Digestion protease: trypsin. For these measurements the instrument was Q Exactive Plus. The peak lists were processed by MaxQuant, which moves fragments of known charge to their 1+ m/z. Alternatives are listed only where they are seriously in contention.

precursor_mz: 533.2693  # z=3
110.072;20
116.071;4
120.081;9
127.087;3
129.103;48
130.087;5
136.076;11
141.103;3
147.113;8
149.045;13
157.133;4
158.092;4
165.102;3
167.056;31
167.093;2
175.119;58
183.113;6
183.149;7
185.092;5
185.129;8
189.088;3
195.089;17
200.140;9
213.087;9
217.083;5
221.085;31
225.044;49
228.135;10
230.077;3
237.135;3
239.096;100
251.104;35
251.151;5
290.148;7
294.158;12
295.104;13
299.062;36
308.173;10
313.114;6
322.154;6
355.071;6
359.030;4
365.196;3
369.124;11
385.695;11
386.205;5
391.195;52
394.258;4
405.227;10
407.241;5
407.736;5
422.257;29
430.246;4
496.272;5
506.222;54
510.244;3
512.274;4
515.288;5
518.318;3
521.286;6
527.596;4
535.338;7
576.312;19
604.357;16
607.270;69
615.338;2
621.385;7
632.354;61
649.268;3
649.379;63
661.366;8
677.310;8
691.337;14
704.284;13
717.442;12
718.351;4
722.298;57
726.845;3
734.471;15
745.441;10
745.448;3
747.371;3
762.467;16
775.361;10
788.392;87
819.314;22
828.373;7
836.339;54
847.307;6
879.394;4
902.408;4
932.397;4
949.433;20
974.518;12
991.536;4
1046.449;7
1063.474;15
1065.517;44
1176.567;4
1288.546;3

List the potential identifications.
KVGHLNLNDTDTDR - confident, 99%

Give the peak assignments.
{"immonium H": 110.072, "y1-NH3": 158.092, "int. GH-CO": 167.093, "y1": 175.119, "int. DT-CO": 189.088, "int. GH": 195.089, "int. LN-CO": 200.140, "int. DT": 217.083, "int. LN": 228.135, "int. ND": 230.077, "int. HL": 251.151, "y2": 290.148, "int. VGH": 294.158, "int. GHL": 308.173, "int. HLN": 365.196, "y3": 391.195, "a4": 394.258, "b4-NH3": 405.227, "int. VGHL": 407.241, "b4": 422.257, "b8-NH3^2": 430.246, "b9^2": 496.272, "y4": 506.222, "b5-NH3": 518.318, "prec-NH3^3": 527.596, "b5": 535.338, "y5": 607.270, "a6": 621.385, "b6-NH3": 632.354, "b6": 649.379, "y12-NH3^2": 677.310, "y6-H2O": 704.284, "y6": 722.298, "y13-NH3^2": 726.845, "a7": 734.471, "b7-NH3": 745.441, "b7": 762.467, "y7-NH3": 819.314, "y7": 836.339, "y8-NH3": 932.397, "y8": 949.433, "b9-NH3": 974.518, "b9": 991.536, "y9-NH3": 1046.449, "y9": 1063.474, "y10": 1176.567}